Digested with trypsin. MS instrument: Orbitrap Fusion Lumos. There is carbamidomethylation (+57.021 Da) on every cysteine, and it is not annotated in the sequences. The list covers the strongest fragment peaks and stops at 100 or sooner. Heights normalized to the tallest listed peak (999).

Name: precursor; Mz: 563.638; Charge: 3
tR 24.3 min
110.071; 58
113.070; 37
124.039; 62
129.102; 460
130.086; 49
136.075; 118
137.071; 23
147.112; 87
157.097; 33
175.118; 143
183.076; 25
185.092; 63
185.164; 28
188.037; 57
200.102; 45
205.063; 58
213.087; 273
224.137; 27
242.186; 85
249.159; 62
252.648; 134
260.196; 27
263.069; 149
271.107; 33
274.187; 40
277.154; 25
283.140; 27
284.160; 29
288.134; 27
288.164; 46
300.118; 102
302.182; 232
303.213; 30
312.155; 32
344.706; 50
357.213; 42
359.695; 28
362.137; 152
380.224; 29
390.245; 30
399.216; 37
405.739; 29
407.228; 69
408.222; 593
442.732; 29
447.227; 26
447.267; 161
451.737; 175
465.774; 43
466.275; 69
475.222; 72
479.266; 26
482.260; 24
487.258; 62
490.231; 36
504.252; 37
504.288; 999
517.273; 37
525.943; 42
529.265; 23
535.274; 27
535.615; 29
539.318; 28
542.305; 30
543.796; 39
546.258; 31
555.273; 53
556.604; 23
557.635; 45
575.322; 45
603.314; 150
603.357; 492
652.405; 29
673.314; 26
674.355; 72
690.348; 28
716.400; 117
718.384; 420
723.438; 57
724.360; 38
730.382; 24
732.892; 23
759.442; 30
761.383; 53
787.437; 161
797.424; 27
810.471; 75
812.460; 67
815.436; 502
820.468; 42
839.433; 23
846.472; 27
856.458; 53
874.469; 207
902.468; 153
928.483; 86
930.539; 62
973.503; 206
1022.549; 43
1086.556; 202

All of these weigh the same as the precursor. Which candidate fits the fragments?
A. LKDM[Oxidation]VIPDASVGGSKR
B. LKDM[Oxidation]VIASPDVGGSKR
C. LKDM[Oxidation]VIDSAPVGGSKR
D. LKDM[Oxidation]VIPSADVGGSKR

Option B. The number of matched b and y ions is 21 for A, 27 for B, 19 for C and 22 for D.

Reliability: very high, 98%
Labelled peaks: 175.118 is y1, 303.213 is y2, 390.245 is y3, 447.267 is y4, 224.137 is y4++, 504.288 is y5, 252.648 is y5++, 603.357 is y6, 302.182 is y6++, 718.384 is y7, 359.695 is y7++, 815.436 is y8, 408.222 is y8++, 902.468 is y9, 451.737 is y9++, 973.503 is y10, 487.258 is y10++, 543.796 is y11++, 724.360 is y14++, 525.943 is y15+++, 242.186 is b2, 357.213 is b3, 504.252 is b4, 603.314 is b5, 716.400 is b6, 787.437 is b7, 874.469 is b8, 1086.556 is b10, 797.424 is y8-H2O, 399.216 is y8-H2O++, 442.732 is y9-H2O++, 539.318 is b5-CH4SO, 652.405 is b6-CH4SO, 723.438 is b7-CH4SO, 810.471 is b8-CH4SO, 856.458 is b8-H2O, 1022.549 is b10-CH4SO, 575.322 is a5, 759.442 is a7, 846.472 is a8, 542.305 is precursor-CH4SO+++, 557.635 is precursor-H2O+++, 129.102 is int(VG-CO), 157.097 is int(VG), 185.092 is int(SP), 213.087 is int(PD), 263.069 is int(DM[Oxidation]), 300.118 is int(SPD), 312.155 is int(PDV), 362.137 is int(DM[Oxidation]V), 475.222 is int(DM[Oxidation]VI), 490.231 is int(KDM[Oxidation]V)